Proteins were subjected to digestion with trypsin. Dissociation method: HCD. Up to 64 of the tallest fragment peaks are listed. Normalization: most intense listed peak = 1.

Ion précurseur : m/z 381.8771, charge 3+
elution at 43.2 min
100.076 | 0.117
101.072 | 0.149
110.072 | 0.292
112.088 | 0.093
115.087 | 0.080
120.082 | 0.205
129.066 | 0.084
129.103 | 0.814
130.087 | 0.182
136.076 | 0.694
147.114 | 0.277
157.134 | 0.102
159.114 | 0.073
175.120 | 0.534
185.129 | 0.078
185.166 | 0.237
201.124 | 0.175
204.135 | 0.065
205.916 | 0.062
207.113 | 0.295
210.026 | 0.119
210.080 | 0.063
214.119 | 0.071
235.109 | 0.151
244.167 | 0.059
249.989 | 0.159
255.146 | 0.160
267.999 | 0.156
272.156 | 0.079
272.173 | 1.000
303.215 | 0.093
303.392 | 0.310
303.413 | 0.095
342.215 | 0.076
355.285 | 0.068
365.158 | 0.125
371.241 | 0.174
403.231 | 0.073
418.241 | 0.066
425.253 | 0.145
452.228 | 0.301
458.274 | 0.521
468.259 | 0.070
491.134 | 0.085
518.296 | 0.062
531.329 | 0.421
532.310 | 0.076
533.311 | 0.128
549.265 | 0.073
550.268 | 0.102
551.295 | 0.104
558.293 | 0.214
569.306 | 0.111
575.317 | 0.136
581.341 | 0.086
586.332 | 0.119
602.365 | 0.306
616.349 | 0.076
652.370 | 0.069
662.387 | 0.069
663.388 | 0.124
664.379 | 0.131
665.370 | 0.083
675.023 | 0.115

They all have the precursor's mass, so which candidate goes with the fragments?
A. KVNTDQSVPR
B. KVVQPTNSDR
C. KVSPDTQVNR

The answer is KVNTDQSVPR, option A. Matched b and y ions by option: 7 for A, 1 for B and 1 for C.

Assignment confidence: 0.99
Peak labels:
y1 175.12
y2 272.17
y3 371.24
y4 458.27
y5 586.33
b3 342.22
b5 558.29
y2-17 255.15
y5-17 569.31
b4-18 425.25
Imm-Q 101.07
Imm-R-17 112.09